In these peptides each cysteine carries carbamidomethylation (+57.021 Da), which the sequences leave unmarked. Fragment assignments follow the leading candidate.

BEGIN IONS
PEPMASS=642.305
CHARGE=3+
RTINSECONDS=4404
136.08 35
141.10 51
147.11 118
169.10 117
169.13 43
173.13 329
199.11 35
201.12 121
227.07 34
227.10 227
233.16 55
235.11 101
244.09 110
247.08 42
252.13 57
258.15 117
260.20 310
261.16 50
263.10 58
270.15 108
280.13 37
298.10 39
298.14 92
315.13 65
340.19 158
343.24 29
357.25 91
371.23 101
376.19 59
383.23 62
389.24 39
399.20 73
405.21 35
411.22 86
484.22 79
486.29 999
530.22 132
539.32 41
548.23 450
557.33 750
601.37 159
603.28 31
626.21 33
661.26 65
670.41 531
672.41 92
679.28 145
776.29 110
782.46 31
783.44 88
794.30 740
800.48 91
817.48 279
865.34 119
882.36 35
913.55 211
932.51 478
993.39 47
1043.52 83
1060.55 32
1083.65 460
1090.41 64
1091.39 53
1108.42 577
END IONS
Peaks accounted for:
136.08 → immonium Y
141.10 → a(2)
147.11 → y(1)
169.10 → b(2)
199.11 → int(PE-CO)
227.10 → int(PE)
233.16 → int(FL-CO)
235.11 → int(DF-CO)
244.09 → int(QD)
247.08 → int(DM)
252.13 → b(3)-H2O
260.20 → y(2)
261.16 → int(FL)
263.10 → int(DF)
270.15 → b(3)
280.13 → int(APE-H2O)
298.14 → int(APE)
315.13 → int(DAQ)
340.19 → int(PEI)
371.23 → y(3)-H2O
376.19 → int(DFL)
389.24 → y(3)
411.22 → int(LAPE)
486.29 → y(4)
530.22 → b(5)-H2O
539.32 → y(5)-H2O
548.23 → b(5)
557.33 → y(5)
661.26 → b(6)-H2O
670.41 → y(6)
679.28 → b(6)
776.29 → b(7)-H2O
794.30 → b(7)
817.48 → y(7)
865.34 → b(8)
932.51 → y(8)
993.39 → b(9)
1090.41 → b(10)-H2O
1108.42 → b(10)
Leading candidate: PATYDMDAQDFLAPEIK - 99%
PTMs: none
Calculated mass: 1923.8924 Da
Matched intensity: 76%
Bonds covered: 14 of 16
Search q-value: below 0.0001
Source protein: Phosphoglucomutase (SMACR_04221, A0A8S8ZTC5)
Protein positions: 517-533
Observed mass: 1923.893 Da
Peptide ends: one end was not made by the enzyme

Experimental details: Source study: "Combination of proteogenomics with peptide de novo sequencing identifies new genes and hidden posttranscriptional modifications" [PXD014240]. Sample organism: Sordaria macrospora. Sample conditions: strain: R19027 (wild type); genotype: wild type; genome: PRJNA391581; material: mycelium; time: 7 days; medium: BMM liquid medium; method: trypsin digestion, pH 8. Digest: trypsin.